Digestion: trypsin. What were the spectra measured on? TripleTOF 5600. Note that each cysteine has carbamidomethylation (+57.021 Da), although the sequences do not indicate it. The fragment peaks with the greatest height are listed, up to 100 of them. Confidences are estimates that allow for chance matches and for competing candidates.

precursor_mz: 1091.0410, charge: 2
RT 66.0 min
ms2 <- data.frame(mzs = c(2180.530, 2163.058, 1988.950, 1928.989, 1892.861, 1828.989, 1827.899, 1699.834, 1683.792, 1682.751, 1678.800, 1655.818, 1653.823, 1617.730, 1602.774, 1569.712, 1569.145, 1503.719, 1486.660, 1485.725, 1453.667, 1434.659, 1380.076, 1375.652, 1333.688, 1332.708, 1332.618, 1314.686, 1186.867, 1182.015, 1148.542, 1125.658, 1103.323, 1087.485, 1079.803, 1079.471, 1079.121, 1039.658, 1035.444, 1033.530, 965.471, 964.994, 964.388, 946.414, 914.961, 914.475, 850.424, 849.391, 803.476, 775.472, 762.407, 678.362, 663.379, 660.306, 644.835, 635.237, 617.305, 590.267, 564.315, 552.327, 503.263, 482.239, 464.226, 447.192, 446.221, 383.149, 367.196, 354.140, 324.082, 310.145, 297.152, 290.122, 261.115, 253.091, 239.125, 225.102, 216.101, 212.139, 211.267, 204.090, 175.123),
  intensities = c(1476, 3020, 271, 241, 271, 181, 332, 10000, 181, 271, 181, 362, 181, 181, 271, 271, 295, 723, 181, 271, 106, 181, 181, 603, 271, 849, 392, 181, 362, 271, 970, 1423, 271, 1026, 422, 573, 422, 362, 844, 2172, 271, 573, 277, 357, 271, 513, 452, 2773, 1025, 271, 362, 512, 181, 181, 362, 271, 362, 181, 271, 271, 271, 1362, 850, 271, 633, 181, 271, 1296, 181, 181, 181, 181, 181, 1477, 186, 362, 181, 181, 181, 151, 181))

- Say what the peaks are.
  503.263: y5 | 617.305: y6 +N | 849.391: y8 +MT | 1035.444: y10 +AD | 1148.542: y11 +L | 1375.652: y13 +QV | 1503.719: y14 +Q | 1602.774: y15 +V | 1699.834: y16 +P | 850.424: y16(2+) | 914.475: y17(2+) +K | 1928.989: y18 +T | 964.994: y18(2+) | 253.091: b2 +DH | 354.140: b3 +T | 482.239: b4 +K | 678.362: b6 +PV | 1033.530: b9 +QQV | 1332.708: b12 +LAD | 1678.800: b15 +MTN | 946.414: y9-18 | 1485.725: y14-18 | 464.226: b4-18 | 1314.686: b12-18 | 1988.950: b19-18 | 225.102: a2

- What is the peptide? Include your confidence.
  DHTKPVQQVLADMTNGGVDR
Certainty: 99%

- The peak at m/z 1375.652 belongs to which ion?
  The ion y13 gives the peak at m/z 1375.652; it corresponds to the last 13 residues (QVLADMTNGGVDR), charge 1+.

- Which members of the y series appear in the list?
  y5, y6, y8, y10, y11, y13, y14, y15, y16, y17 and y18.